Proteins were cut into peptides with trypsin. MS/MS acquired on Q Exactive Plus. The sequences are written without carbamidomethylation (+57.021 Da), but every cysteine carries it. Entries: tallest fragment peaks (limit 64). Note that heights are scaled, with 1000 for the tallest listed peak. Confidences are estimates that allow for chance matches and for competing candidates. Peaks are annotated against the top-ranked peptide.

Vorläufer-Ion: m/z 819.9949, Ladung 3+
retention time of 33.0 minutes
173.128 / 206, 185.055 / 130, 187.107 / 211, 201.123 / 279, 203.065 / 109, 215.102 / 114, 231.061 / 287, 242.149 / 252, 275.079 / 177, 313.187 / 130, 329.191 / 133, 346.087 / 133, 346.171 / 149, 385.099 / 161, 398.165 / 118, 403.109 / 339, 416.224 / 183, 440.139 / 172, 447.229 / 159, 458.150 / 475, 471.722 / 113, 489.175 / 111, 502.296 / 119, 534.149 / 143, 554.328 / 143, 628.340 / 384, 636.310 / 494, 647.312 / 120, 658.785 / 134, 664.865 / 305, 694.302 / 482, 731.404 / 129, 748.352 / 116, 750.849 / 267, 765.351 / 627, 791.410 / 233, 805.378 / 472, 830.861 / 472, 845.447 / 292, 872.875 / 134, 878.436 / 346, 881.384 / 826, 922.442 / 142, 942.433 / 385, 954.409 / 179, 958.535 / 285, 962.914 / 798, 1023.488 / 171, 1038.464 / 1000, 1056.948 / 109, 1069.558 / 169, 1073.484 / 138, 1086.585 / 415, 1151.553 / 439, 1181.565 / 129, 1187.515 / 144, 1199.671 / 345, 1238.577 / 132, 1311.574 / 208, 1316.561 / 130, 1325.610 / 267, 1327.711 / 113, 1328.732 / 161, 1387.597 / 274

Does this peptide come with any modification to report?
No modifications to list.

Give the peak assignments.
y4 = 447.229, y6 = 647.312, y7 = 748.352, y8 = 805.378, y9 = 942.433, y9(2+) = 471.722, y10 = 1073.484, y11 = 1187.515, y12 = 1316.561, y12(2+) = 658.785, y13 = 1387.597, y13(2+) = 694.302, y14(2+) = 750.849, y15(2+) = 830.861, y16(2+) = 881.384, y17(2+) = 962.914, y19(2+) = 1056.948, b2 = 231.061, b3 = 346.087, b4 = 403.109, b5 = 534.149, y16-NH3(2+) = 872.875, y17-NH3(2+) = 954.409, b4-H2O = 385.099, a2 = 203.065

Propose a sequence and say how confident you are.
  DDDGMYTCIAENMHGTAESQGR, 0.99